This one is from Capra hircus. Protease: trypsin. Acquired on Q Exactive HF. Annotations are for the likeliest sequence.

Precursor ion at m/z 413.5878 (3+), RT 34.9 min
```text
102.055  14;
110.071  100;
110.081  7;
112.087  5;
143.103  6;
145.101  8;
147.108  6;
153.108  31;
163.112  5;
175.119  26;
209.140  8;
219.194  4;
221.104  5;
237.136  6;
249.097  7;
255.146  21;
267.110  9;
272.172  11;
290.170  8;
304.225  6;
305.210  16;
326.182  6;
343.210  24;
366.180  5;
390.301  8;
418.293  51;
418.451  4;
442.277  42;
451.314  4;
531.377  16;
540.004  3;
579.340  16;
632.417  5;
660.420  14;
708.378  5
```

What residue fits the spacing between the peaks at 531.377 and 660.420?
The match is glutamate (E): gap 129.043, residue mass 129.043.

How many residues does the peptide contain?
8 residues.

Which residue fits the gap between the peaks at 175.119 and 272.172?
The spacing comes out at 97.053. That corresponds to proline (P), residue mass 97.053.

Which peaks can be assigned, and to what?
175.119 is y1, 272.172 is y2, 343.210 is y3, 442.277 is y4, 579.340 is y5, 290.170 is y5++, 708.378 is y6, 418.293 is b1, 531.377 is b2, 660.420 is b3, 255.146 is y2-NH3, 326.182 is y3-NH3, 390.301 is a1, 632.417 is a3, 209.140 is internal-HV-CO, 237.136 is internal-HV, 249.097 is internal-EH-H2O, 267.110 is internal-EH, 102.055 is imm. E, 110.071 is imm. H, 112.087 is imm. R-NH3, 305.210 is cleaved tag

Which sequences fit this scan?
(itraq8)-LLEHVAPR
Estimated probability: 99%

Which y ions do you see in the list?
y1, y2, y3, y4, y5 and y6.

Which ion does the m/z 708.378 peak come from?
Assignment for m/z 708.378: y6, i.e. the last 6 residues (EHVAPR), charge 1+.

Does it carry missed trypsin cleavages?
No missed sites.

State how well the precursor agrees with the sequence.
Expected m/z 413.5889; deviation -2.7 ppm.